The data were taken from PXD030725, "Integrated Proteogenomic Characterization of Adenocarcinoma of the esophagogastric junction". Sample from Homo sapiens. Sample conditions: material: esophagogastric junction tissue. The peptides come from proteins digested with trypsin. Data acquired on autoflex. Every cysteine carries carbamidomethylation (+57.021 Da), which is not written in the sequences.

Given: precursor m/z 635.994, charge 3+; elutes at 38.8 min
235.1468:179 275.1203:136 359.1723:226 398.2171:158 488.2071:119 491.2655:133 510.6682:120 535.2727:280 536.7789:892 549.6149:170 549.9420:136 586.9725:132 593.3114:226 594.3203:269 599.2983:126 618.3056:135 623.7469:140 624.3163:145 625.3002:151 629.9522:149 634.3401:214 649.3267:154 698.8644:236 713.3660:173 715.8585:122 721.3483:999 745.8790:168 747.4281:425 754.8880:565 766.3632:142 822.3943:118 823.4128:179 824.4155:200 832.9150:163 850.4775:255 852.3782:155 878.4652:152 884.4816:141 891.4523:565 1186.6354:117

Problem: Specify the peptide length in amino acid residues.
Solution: A total of 16 residues.

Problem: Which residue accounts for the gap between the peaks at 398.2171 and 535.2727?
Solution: The gap comes to 137.0556. The residue that fits is histidine (H), residue mass 137.0589.

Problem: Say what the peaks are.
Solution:
* 359.1723 = int(PNF)
* 398.2171 = b3
* 535.2727 = b4
* 536.7789 = b9^2
* 586.9725 = y15^3
* 593.3114 = b10^2
* 634.3401 = b5
* 698.8644 = b12^2
* 721.3483 = y6
* 745.8790 = y13-H2O^2
* 747.4281 = b6
* 754.8880 = y13^2
* 823.4128 = y14^2
* 878.4652 = b7
* 891.4523 = y8

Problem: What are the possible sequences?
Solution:
* FLHHVIMHGIPNFESK	0.99